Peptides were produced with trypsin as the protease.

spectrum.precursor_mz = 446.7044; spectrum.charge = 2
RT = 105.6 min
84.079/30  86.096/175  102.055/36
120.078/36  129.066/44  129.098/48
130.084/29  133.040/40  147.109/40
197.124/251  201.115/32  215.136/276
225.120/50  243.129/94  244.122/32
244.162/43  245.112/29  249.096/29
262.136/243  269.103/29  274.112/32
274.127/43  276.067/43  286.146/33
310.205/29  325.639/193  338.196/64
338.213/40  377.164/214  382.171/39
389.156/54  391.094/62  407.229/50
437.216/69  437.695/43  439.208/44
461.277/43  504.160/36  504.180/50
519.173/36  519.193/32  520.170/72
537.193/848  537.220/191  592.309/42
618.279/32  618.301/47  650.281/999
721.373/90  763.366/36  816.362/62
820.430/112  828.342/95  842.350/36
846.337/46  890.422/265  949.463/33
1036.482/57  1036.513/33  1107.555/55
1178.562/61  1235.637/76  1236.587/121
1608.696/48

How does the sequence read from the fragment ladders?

Precursor: m/z 446.7044; charge: 2+; neutral mass: 891.394 Da.

y ions in order from the C-terminus, measured from water plus a proton (19.018):
y2 262.136: +243.118 = possibly D + K, or G + W, or R + S
y3 377.164: +115.028 = D
y4 537.193: +160.029 = C(+57.02)
y5 650.281: +113.088 = L/I
y6 763.366: +113.085 = L/I
MH+ exceeds the last y ion by 129.04, corresponding to E

Reading, N- to C-terminus: ELLC(cam)D[gap 243.118] (unresolved stretches are given as masses). Mass does not tell L from I, so L stands for either.

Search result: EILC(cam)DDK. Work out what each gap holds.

243.118: DK, 243.122 by calculation
The whole peptide comes to 891.401 Da, against 891.394 measured.

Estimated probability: 99%
Assigned peaks:
| m/z | ion |
|---|---|
| 84.079 | immonium K-NH3 |
| 86.096 | immonium L/I |
| 102.055 | a1 |
| 130.084 | y1-NH3 |
| 215.136 | a2 |
| 225.120 | b2-H2O |
| 243.129 | b2 |
| 245.112 | y2-NH3 |
| 262.136 | y2 |
| 269.103 | y4 2+ |
| 325.639 | y5 2+ |
| 338.213 | b3-H2O |
| 377.164 | y3 |
| 437.695 | parent-H2O 2+ |
| 519.193 | y4-H2O |
| 520.170 | y4-NH3 |
| 537.193 | y4 |
| 650.281 | y5 |
| 763.366 | y6 |